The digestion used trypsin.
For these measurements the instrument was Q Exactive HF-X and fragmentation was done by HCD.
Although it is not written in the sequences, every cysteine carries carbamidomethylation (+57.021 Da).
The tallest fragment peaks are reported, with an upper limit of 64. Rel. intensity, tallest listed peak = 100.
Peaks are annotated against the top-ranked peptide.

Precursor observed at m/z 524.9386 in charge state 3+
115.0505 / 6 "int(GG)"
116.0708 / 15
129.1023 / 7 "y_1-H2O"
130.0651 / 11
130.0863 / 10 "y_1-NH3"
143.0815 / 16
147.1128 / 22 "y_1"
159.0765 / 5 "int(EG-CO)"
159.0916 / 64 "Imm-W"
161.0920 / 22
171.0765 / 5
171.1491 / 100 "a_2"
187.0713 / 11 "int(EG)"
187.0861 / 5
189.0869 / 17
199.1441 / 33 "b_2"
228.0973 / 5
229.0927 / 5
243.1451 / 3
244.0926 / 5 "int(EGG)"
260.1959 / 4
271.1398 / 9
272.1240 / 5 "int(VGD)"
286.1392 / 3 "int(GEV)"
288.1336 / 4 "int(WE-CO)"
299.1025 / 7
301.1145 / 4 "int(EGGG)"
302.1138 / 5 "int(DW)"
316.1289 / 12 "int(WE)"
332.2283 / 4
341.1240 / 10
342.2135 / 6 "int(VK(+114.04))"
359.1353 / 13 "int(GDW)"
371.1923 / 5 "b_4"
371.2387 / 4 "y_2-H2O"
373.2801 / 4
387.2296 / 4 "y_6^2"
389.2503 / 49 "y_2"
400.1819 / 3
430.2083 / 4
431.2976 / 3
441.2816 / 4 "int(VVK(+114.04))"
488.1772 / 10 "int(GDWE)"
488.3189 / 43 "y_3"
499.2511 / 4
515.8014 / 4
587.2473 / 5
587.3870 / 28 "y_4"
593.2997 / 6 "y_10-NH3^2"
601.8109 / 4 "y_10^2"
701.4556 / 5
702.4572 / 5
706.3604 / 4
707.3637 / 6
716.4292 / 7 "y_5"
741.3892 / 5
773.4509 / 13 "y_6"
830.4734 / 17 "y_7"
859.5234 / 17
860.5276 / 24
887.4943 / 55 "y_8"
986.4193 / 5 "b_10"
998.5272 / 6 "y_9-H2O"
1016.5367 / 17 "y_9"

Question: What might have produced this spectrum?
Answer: VVGDWEGGGEVVK(+114.04)K (99%)